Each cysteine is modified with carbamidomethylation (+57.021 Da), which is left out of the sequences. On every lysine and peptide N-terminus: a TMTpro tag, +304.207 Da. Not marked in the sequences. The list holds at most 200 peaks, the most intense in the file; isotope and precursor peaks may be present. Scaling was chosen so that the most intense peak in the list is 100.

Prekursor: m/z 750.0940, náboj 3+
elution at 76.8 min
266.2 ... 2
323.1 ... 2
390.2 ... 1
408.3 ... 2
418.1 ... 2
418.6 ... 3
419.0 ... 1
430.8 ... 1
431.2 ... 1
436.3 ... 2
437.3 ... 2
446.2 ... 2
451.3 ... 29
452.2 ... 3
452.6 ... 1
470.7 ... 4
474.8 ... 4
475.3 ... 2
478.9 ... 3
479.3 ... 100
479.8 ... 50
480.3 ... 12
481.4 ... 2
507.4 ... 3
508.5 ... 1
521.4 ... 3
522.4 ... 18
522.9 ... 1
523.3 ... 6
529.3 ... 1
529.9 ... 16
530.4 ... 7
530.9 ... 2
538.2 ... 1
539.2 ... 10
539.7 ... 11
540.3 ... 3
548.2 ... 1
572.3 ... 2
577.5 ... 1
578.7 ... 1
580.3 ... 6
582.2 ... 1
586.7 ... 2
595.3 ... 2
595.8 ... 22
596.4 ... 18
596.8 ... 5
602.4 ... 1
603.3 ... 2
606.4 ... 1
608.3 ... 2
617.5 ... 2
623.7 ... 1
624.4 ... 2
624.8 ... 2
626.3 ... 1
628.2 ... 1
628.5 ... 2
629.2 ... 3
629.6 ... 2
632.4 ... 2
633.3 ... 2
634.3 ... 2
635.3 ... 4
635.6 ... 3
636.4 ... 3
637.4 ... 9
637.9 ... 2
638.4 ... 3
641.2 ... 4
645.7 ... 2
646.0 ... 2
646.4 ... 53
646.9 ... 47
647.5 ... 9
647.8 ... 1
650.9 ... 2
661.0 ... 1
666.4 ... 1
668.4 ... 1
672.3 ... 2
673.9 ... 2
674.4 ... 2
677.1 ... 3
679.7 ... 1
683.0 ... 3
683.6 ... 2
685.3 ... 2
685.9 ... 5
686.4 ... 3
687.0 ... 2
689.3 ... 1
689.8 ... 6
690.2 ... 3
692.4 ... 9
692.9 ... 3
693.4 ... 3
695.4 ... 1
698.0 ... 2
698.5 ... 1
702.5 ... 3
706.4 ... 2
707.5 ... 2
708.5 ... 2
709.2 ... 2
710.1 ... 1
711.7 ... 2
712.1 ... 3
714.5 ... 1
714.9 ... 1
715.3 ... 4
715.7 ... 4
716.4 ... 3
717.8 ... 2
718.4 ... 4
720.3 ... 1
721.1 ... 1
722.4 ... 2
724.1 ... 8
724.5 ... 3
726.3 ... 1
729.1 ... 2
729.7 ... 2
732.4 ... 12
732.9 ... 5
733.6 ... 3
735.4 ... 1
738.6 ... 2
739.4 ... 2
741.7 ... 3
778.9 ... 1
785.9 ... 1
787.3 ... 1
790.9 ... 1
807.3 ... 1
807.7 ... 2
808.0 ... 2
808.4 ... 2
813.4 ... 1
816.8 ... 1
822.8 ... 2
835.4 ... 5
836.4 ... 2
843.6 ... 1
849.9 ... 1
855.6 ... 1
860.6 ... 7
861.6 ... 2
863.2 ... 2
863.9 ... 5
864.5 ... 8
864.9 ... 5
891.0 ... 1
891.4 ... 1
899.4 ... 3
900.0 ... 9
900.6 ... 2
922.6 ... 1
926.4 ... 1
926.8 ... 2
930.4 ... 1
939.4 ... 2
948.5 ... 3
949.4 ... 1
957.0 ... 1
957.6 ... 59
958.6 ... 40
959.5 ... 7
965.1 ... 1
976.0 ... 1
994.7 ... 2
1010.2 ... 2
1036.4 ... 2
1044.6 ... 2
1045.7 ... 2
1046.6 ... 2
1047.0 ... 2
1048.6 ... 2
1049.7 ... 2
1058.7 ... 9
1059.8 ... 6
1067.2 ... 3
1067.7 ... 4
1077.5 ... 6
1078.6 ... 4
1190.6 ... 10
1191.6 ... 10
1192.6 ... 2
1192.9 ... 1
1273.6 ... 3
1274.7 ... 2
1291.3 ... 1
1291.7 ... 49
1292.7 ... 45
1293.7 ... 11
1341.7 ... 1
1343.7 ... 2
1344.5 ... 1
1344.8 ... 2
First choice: TGDQELEITPPAGLAK
Probability: 99%
Modified residues: only the fixed ones; Molecular formula: C87[13C]14H168N20[15N]4O32; Calculated mass: 2247.2608 Da; Mass error: -0.3 ppm; Intensity explained: 49%; Backbone bonds with an ion: 10 of 15; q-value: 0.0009; Protein: Aminopeptidase N (KY5_7107c, A0A291QL00); Position in protein: 104-119; Species: Streptomyces formicae; Measured neutral mass: 2247.260 Da; Residues the ladder does not order: T1-Q4, P11-A12, G13-L14
Explained peaks: 479.3 -> y7++ | 957.6 -> y7 | 646.4 -> b9++ | 1291.7 -> b9 | 1292.7 -> b9 isotope | 958.6 -> y7 isotope | 451.3 -> y1 | 595.8 -> b8++ | 522.4 -> y2 | 529.9 -> y8++ | 539.2 -> b7++ | 1190.6 -> b8 | 637.4 -> b9-H2O++ | 692.4 -> y4 | 900.0 -> b15++ | 1058.7 -> y8 | 860.6 -> y6 | 1059.8 -> y8 isotope | 1077.5 -> b7 | 835.4 -> b5 | 1078.6 -> b7 isotope | 452.2 -> y1 isotope | 948.5 -> b6 | 707.5 -> y11++ | 836.4 -> b5 isotope | 650.9 -> y10++ | 861.6 -> y6 isotope | 706.4 -> b4 | 949.4 -> b6 isotope

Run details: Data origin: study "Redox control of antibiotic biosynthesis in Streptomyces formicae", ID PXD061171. Species: Streptomyces formicae. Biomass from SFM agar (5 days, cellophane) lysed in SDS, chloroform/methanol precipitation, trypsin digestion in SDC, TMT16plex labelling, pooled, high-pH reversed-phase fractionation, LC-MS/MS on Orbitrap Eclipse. Recorded for this sample: material: whole-cell biomass; medium: SFM agar; time: 5 days growth. Protease: trypsin. Acquired on Orbitrap Eclipse with CID. Fragment tolerance: 0.5 m/z.